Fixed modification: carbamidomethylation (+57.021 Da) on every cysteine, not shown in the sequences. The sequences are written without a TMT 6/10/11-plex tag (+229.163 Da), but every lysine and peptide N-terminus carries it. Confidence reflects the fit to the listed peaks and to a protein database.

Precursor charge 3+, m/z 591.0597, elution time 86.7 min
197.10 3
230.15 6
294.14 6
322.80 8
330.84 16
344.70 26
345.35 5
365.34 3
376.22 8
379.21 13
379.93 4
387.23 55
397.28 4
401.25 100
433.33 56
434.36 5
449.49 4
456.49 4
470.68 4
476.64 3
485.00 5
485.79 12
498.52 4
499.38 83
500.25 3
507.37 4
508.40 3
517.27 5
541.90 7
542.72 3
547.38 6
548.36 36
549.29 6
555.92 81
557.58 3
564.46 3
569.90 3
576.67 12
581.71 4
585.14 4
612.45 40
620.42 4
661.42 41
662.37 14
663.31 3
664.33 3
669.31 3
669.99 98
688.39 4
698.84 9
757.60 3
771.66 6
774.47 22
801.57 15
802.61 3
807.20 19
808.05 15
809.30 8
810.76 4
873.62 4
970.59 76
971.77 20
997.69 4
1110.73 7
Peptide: KTIPVILDGK (prob. 0.99)
PTMs: only the fixed ones; Molecular formula: C74[13C]12H150N15[15N]3O20; Share of listed intensity explained: 75%; Backbone bonds with an ion: 8 of 9; Protein: ATP-dependent RNA helicase DDX54 (DDX54, Q8TDD1); Measured neutral mass: 1770.157 Da; Stretches of unproven order: K1-T2
Peaks accounted for: 401.25 is b3++; 669.99 is b8++; 499.38 is b5++; 555.92 is b6++; 970.59 is y7+; 433.33 is y2+; 661.42 is y4+; 612.45 is b7++; 548.36 is y3+; 344.70 is b2++; 774.47 is y5+; 971.77 is y7+ iso1; 801.57 is b3+; 662.37 is y4+ iso1; 379.21 is y5-NH3++ or y5-H2O++; 485.79 is y7++; 698.84 is b9++; 376.22 is y1+; 1110.73 is b6+; 549.29 is y3+ iso1; 434.36 is y2+ iso1; 873.62 is y6+; 688.39 is b2+; 997.69 is b5+; 802.61 is b3+ iso1

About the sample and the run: The sample was sourced from Homo sapiens. The sample: fraction: 5. Protein digestion was performed with trypsin. The measurements used Orbitrap Fusion Lumos as the mass spectrometer and CID for fragmentation. Fragment m/z values are accurate only to about 0.5.